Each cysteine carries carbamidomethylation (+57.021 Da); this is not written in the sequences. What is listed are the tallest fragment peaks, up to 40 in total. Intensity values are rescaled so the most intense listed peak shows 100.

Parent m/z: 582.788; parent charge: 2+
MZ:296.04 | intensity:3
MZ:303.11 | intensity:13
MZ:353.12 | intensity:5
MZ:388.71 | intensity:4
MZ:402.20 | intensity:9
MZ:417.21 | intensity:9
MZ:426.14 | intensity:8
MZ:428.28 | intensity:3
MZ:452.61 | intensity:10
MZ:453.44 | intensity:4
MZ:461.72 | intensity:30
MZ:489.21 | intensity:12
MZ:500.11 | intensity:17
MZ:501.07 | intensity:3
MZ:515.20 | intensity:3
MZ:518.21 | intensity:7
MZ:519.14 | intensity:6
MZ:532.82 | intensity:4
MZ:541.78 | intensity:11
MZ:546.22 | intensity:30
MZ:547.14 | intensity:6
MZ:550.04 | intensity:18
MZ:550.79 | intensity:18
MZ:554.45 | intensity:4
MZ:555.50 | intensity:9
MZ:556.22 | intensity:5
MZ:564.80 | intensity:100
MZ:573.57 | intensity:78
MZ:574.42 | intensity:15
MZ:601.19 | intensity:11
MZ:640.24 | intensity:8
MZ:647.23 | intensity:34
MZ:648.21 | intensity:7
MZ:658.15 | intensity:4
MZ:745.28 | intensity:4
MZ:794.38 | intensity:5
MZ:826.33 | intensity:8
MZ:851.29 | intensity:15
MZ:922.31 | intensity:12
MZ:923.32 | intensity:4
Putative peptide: ELAGM[Oxidation]TGSVQR
Confidence in the match: almost certain
Alternatives: none
PTMs: oxidation on M5 | Chemical formula: C46H81N15O18S | Monoisotopic mass: 1163.5605 Da | Explained intensity: 58% | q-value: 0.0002 | Precursor neutral mass: 1163.561 Da | Order taken from the database: E1-L2, Q10-R11
Annotation:
296.04: b3-H2O
303.11: y2
353.12: b4-H2O
402.20: y3
417.21: y8-H2O 2+
426.14: y8 2+
452.61: y9-H2O 2+
461.72: y9 2+
489.21: y4
500.11: b5-H2O
501.07: b5-H2O 13C
546.22: y5
547.14: y5 13C
573.57: precursor-H2O 2+
601.19: b6-H2O
647.23: y6
658.15: b7-H2O
745.28: b8-H2O
794.38: y7
851.29: y8
922.31: y9
923.32: y9 13C

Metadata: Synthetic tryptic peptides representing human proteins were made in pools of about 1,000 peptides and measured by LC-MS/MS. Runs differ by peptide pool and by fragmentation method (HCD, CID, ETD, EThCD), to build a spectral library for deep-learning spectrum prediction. The sample: run type: standard; material: synthetic tryptic peptide pool. Measured on Orbitrap Fusion ETD (CID). The fragment scans are low resolution (about ±0.5 m/z). Origin: chemical peptide synthesis.